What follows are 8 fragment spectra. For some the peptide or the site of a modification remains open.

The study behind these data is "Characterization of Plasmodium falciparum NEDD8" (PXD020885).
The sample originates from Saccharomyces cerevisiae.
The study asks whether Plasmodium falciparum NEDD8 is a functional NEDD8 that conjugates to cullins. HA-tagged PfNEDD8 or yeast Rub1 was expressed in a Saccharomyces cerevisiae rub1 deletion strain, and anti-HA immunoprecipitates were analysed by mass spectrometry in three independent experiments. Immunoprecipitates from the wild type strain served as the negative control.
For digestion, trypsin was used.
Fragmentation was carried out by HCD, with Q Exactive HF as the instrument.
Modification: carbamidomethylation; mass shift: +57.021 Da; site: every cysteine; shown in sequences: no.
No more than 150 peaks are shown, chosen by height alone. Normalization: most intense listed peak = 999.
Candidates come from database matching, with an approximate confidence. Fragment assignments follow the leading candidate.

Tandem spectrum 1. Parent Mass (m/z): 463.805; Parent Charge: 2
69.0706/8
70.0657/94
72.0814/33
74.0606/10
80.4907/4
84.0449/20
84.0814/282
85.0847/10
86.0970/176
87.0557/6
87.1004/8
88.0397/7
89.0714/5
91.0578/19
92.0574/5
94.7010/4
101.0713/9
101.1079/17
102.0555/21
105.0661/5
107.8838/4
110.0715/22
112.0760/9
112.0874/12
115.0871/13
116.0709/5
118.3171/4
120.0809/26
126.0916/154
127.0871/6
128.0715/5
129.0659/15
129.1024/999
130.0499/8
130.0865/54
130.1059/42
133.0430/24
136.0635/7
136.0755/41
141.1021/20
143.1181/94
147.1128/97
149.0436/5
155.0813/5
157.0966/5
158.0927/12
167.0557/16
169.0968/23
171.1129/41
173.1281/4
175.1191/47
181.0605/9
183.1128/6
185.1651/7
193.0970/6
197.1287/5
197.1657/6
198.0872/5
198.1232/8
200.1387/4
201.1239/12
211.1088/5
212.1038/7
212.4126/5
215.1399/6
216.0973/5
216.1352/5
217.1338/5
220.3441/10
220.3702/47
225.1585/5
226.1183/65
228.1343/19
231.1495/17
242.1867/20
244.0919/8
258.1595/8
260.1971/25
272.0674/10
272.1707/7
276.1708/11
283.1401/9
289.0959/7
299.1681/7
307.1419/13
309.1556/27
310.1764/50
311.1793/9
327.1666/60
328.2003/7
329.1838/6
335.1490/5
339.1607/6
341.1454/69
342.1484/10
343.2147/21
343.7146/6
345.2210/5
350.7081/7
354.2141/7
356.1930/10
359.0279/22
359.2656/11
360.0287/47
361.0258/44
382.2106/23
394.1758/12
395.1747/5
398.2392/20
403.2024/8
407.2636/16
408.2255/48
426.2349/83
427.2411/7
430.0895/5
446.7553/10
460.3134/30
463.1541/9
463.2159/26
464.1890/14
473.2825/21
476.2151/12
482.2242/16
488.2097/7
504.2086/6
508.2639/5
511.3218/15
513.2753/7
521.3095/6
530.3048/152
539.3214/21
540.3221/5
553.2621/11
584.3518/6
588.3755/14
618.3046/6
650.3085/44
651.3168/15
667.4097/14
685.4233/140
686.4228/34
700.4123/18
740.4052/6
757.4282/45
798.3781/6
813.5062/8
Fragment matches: immonium P (70.0657), immonium V (72.0814), immonium T (74.0606), immonium Q-NH3 (84.0449), immonium K-NH3 (84.0814), immonium K-NH3 isotope (85.0847), immonium L/I (86.0970), immonium L/I isotope (87.1004), immonium Q (101.0713), immonium K (101.1079), y1-H2O (129.1024), y1-NH3 (130.0865), y1-H2O isotope (130.1059), y1 (147.1128), b2-NH3 (225.1585), b2 (242.1867), y2 (260.1971), y6 2+ (343.2147), y6 2+ isotope (343.7146), y3 (359.2656), y7 2+ (407.2636), y4 (460.3134), y5 (588.3755), b6 (667.4097), y6 (685.4233), y6 isotope (686.4228)
Matches:
* IKPQTVIK (prob. 99%)
Calculated mass: 925.5961 Da
Protein's organism: Saccharomyces cerevisiae

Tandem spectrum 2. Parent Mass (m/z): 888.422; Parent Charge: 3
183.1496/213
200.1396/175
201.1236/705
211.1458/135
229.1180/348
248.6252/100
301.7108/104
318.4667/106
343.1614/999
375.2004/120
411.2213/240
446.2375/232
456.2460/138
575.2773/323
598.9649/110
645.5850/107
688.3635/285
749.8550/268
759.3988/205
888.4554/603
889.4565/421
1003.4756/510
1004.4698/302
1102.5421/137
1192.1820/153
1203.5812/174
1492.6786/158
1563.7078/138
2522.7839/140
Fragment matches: int(IP-CO) (183.1496), a2 (201.1236), int(IP) (211.1458), b2 (229.1180), b3 (343.1614), y3 (375.2004), int(PIAE) (411.2213), y4 (446.2375), b4 (456.2460), y5 (575.2773), y6 (688.3635), y7 (759.3988), y9 (1003.4756), y10 (1102.5421), y11 (1203.5812), y13 (1492.6786), y14 (1563.7078)
Matches:
* DINIPIAESFACETVDEALEAAER (prob. 99%)
Calculated mass: 2662.2432 Da
Protein's organism: Saccharomyces cerevisiae

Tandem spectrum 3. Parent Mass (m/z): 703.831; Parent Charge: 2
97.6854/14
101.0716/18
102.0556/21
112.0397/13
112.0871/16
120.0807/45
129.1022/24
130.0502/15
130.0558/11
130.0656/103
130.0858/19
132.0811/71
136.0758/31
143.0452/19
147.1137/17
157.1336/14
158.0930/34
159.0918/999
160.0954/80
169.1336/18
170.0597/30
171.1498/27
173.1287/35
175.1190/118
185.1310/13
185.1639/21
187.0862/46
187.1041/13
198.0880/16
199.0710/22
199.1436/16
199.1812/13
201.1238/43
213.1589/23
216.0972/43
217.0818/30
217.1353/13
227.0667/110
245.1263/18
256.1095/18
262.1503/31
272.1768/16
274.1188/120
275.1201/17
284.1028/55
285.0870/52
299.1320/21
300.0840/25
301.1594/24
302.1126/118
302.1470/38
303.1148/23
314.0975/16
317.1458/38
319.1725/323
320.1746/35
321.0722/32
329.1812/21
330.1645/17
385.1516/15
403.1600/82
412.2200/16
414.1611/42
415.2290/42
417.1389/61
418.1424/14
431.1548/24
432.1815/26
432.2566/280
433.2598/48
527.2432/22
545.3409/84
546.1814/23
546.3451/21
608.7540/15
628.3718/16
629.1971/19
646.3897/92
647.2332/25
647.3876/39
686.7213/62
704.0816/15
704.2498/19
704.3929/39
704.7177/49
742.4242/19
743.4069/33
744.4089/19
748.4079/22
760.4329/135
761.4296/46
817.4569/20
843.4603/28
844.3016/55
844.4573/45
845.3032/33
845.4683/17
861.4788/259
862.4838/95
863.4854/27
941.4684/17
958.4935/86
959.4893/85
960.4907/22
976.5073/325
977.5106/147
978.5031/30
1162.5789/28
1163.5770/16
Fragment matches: a1 (102.0556), immonium R-NH3 (112.0871), b1 (130.0502), y1-NH3 (158.0930), immonium W (159.0918), immonium W isotope (160.0954), y1 (175.1190), int(TN-H2O) (198.0880), int(TN) (216.0972), a2 (217.0818), b2-H2O (227.0667), y2-NH3 (245.1263), y2 (262.1503), int(DW-CO) (274.1188), int(DW-CO) isotope (275.1201), y3-H2O (301.1594), int(DW) (302.1126), y3-NH3 (302.1470), int(DW) isotope (303.1148), int(TNT) (317.1458), y3 (319.1725), y3 isotope (320.1746), int(NTI) (329.1812), a3 (403.1600), y4-NH3 (415.2290), int(DWD) (417.1389), int(DWD) isotope (418.1424), b3 (431.1548), y4 (432.2566), y4 isotope (433.2598), y5 (545.3409), b4 (546.1814), y5 isotope (546.3451), y6-H2O (628.3718), y6 (646.3897), b5 (647.2332), y6 isotope (647.3876), y7-H2O (742.4242), y7-NH3 (743.4069), y7-NH3 isotope (744.4089), y7 (760.4329), y7 isotope (761.4296), y8-H2O (843.4603), b7-H2O (844.3016), y8-NH3 (844.4573), b7-H2O isotope (845.3032), y8-NH3 isotope (845.4683), y8 (861.4788), y8 isotope (862.4838), y8 2nd isotope (863.4854), y9-H2O (958.4935), y9-H2O isotope (959.4893), y9-H2O 2nd isotope (960.4907), y9 (976.5073), y9 isotope (977.5106), y10 (1162.5789), y10 isotope (1163.5770)
Matches:
* [Acetyl]-SDWDTNTIIGSR (prob. 99%)
Calculated mass: 1405.6474 Da
Protein's organism: Saccharomyces cerevisiae

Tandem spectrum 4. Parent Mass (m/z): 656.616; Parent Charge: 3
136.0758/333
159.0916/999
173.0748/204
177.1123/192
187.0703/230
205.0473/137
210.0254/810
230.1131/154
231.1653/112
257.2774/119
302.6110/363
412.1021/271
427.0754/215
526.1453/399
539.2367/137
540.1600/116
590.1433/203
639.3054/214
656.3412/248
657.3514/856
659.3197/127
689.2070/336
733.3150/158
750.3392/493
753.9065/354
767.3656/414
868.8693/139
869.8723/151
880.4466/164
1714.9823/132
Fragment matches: none
Matches: not identified

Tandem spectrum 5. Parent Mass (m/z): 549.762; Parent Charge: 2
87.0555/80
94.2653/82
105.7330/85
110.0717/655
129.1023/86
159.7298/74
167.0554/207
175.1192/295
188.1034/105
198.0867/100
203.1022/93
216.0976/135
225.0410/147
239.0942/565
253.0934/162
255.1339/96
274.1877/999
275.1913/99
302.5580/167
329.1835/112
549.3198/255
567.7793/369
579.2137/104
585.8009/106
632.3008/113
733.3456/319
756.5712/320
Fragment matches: immonium N (87.0555), immonium H (110.0717), y1 (175.1192), int(DH) (253.0934), y2 (274.1877), y2 isotope (275.1913), y5 (632.3008), y6 (733.3456)
Matches:
* LDHTENDVR (prob. 85%)
Calculated mass: 1097.5102 Da
Protein's organism: Saccharomyces cerevisiae

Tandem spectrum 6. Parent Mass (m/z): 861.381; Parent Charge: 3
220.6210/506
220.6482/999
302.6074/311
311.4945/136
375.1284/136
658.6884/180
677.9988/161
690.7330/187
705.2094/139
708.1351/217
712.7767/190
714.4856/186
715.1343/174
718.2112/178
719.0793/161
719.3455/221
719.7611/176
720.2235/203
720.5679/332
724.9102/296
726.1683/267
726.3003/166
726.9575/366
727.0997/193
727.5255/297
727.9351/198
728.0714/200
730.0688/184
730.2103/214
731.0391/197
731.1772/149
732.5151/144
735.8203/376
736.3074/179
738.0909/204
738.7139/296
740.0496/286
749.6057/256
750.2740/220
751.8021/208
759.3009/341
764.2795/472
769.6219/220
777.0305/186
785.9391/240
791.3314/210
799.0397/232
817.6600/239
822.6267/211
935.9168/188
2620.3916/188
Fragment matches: none
Matches: not identified

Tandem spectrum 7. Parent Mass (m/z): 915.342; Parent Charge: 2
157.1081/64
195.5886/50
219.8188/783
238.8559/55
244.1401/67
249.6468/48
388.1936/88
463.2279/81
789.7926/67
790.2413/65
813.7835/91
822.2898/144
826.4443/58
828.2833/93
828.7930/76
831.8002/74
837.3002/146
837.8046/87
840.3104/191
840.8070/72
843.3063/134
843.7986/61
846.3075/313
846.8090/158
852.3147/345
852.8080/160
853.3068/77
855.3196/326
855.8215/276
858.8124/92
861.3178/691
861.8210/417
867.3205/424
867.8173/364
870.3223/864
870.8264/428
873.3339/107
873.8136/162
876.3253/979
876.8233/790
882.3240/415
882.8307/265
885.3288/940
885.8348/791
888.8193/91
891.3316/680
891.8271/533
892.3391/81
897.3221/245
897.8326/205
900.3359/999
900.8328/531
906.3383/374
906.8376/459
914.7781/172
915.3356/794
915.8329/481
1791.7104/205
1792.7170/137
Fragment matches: none
Matches: no reliable match

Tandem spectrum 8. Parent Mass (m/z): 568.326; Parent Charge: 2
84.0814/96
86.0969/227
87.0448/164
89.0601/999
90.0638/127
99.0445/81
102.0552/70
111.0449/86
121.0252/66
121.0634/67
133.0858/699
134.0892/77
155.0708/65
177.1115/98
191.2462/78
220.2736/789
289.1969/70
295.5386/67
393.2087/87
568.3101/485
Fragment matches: none
Matches: unidentified